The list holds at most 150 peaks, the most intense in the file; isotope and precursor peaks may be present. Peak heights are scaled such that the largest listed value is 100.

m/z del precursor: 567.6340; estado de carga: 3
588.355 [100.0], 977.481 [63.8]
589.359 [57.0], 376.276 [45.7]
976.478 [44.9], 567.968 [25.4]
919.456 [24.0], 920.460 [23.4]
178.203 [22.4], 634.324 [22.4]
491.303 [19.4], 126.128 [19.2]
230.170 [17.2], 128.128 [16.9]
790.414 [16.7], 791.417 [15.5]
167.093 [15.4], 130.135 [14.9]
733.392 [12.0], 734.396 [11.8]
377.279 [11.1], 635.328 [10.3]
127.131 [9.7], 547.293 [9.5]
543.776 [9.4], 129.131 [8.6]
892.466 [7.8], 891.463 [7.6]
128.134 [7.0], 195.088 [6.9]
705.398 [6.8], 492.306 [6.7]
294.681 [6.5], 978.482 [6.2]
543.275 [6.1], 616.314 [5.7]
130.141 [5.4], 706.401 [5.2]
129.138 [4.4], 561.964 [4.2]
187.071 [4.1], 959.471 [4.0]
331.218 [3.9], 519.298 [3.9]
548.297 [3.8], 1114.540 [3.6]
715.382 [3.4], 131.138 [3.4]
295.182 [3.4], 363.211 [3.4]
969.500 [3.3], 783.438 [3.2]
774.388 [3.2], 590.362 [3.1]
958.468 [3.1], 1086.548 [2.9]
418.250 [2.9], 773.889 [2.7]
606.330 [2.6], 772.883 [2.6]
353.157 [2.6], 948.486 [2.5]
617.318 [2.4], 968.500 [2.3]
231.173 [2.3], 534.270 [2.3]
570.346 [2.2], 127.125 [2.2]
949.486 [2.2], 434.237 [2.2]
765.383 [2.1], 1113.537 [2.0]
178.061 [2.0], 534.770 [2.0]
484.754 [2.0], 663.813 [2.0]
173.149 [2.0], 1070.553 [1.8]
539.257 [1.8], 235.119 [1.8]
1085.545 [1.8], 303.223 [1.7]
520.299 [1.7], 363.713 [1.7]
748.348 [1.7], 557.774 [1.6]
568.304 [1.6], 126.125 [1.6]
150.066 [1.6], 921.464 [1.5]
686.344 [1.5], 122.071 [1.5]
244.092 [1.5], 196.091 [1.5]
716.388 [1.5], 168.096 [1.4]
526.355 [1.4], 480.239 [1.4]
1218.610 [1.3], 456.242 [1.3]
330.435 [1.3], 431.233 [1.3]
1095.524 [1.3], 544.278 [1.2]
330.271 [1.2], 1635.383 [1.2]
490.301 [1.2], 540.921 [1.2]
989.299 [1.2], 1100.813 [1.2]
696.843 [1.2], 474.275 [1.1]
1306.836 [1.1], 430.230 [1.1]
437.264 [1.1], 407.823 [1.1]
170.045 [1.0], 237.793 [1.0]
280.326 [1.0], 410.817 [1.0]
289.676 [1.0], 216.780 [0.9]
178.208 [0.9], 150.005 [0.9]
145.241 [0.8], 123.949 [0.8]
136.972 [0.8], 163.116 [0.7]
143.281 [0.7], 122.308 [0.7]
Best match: (+229.16)-TSESVGEGHPDK(+229.16)
Match probability: 99%
Chemical formula: C66[13C]8H119N17[15N]2O26 | Precursor mass error: +1.1 ppm | Intensity explained: 74% | Bonds covered: 11 of 11 | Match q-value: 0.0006 | Observed mass: 1699.880 Da | Cleavage: one end was not made by the enzyme | Residues whose order the peaks leave open: none
Peaks accounted for:
126.125  reporter ion
126.128  reporter ion
127.125  reporter ion
127.131  reporter ion
128.128  reporter ion
128.134  reporter ion
129.131  reporter ion
129.138  reporter ion
130.135  reporter ion
130.141  reporter ion
131.138  reporter ion
167.093  int GH-CO
168.096  int GH-CO iso1
187.071  int GE
195.088  int GH
196.091  int GH iso1
230.170  whole tag
231.173  whole tag iso1
235.119  int HP
244.092  int GEG
294.681  y(3)++
295.182  y(3)++ iso1
303.223  a(1)
331.218  b(1)
363.211  y(4)++
363.713  y(4)++ iso1
376.276  y(1)
377.279  y(1) iso1
418.250  b(2)
456.242  y(6)++
474.275  y(2)-NH3
484.754  y(7)++
491.303  y(2)
492.306  y(2) iso1
519.298  a(3)
520.299  a(3) iso1
547.293  b(3)
548.297  b(3) iso1
570.346  y(3)-H2O
588.355  y(3)
589.359  y(3) iso1
590.362  y(3) iso2
606.330  a(4)
616.314  b(4)-H2O
617.318  b(4)-H2O iso1
634.324  b(4)
635.328  b(4) iso1
705.398  a(5)
706.401  a(5) iso1
715.382  b(5)-H2O
716.388  b(5)-H2O iso1
733.392  b(5)
790.414  b(6)
791.417  b(6) iso1
891.463  a(7)
892.466  a(7) iso1
919.456  b(7)
920.460  b(7) iso1
921.464  b(7) iso2
948.486  a(8)
949.486  a(8) iso1
958.468  b(8)-H2O
968.500  y(7)
976.478  b(8)
1085.545  a(9)
1095.524  b(9)-H2O
1113.537  b(9)

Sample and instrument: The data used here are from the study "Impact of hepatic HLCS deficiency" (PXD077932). The material is from Mus musculus. The sample: run type: fraction series; material: liver; genotype: Hlcs floxed; time: 24 h fasted; tmt mix: eGFP-injected control and iCre-injected Hlcs liver knockout; fraction: 11. Digestion: trypsin. Fragmentation was carried out by HCD, with Orbitrap Fusion Lumos as the instrument.